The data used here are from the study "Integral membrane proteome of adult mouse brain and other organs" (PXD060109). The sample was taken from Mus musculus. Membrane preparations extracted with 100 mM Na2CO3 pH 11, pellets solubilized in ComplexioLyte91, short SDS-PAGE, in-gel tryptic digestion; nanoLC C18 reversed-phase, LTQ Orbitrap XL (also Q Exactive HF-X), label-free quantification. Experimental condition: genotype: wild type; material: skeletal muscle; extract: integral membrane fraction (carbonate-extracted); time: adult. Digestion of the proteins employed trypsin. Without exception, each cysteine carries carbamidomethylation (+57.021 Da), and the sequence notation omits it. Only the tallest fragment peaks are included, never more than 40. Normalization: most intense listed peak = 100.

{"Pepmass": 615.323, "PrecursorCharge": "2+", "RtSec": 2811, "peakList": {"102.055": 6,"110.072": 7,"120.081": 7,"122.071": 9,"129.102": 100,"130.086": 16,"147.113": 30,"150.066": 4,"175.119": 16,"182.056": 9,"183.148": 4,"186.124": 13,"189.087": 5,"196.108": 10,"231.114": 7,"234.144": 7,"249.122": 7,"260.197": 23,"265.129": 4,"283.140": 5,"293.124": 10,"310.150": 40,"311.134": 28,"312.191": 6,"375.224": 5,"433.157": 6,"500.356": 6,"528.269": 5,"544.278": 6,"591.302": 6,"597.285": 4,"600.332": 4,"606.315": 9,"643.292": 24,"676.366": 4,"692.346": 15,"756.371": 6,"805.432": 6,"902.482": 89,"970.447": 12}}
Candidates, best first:
#1 (fo)-NGKPITSEDIK - 80%
Precursor neutral mass: 1228.631 Da
Fragment assignments: y1 = 147.113 | y2 = 260.197 | y3 = 375.224 | y5 = 591.302 | y6 = 692.346 | y7 = 805.432 | y8 = 902.482 | b9 = 970.447 | y1-H2O = 129.102 | y1-NH3 = 130.086 | b2-H2O = 182.056 | b3-H2O = 310.150 | b3-NH3 = 311.134 | precursor-H2O²⁺ = 606.315 | internal GK = 186.124 | internal TS = 189.087 | internal PIT = 312.191 | internal TSED = 433.157 | internal PITSE = 528.269 | internal PITSED = 643.292 | E immonium = 102.055